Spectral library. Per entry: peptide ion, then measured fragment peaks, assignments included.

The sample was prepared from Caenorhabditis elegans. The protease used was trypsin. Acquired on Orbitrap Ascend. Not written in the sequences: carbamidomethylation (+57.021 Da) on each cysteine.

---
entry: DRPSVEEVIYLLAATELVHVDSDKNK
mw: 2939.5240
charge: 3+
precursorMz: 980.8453
peak_list:
  108.9836: 2360
  109.0207: 4315
  109.0578: 3943
  109.0949: 2244
  110.0714: 1526  # imm(H)
  120.0809: 1792
  129.1020: 1955  # y1-H2O
  136.0757: 5715  # imm(Y)
  143.4739: 1880
  143.4818: 2152
  175.1191: 1396
  255.1090: 1132  # b2-NH3
  261.1560: 2594  # y2
  389.2498: 2087  # y3
  456.7247: 3156  # b8^2
  462.2683: 1097
  513.2672: 4344  # b9^2
  591.3103: 3430  # y5
  594.7984: 5671  # b10^2
  651.3398: 6234  # b11^2
  692.8550: 1181  # y12^2
  706.3354: 3154  # y6
  707.8815: 3106  # b12^2
  728.3752: 1250  # y13^2
  743.4027: 2658  # b13^2
  805.4066: 3408  # y7
  813.3704: 2461  # b7
  820.4398: 2487  # y15^2
  829.9443: 1270
  882.4318: 1372
  884.9611: 1408  # b16-H2O^2
  894.4652: 1161
  912.4400: 4105  # b8
  921.5295: 1166
  938.4813: 1480
  942.4620: 8165  # y8
  942.8408: 5715
  966.8340: 1657
  974.4728: 1142
  974.8441: 5055  # precursor-H2O^3
  975.1780: 10000  # precursor-NH3^3
  1025.5253: 8032  # b9
  1041.5315: 3102  # y9
  1068.5702: 2380  # b19^2
  1116.3474: 1100
  1118.1000: 1735  # b20^2
  1154.6132: 1802  # y10
  1175.6252: 1480  # b21^2
  1176.1208: 3049  # b21^2 M+1
  1188.5885: 5114  # b10
  1242.6169: 1201
  1267.6366: 1102  # b23-H2O^2
  1276.6418: 2382  # b23^2
  1283.6631: 2745  # y11
  1301.6747: 4315  # b11
  1335.2062: 1070  # y24^2
  1340.6941: 1470  # b24^2
  1384.7087: 3764  # y12
  1414.7584: 1770  # b12
  1455.7490: 3447  # y13
  1485.7949: 1575  # b13
  1526.7847: 4009  # y14
  1556.8313: 1172  # b14
  1639.8650: 1866  # y15
Probability: 99%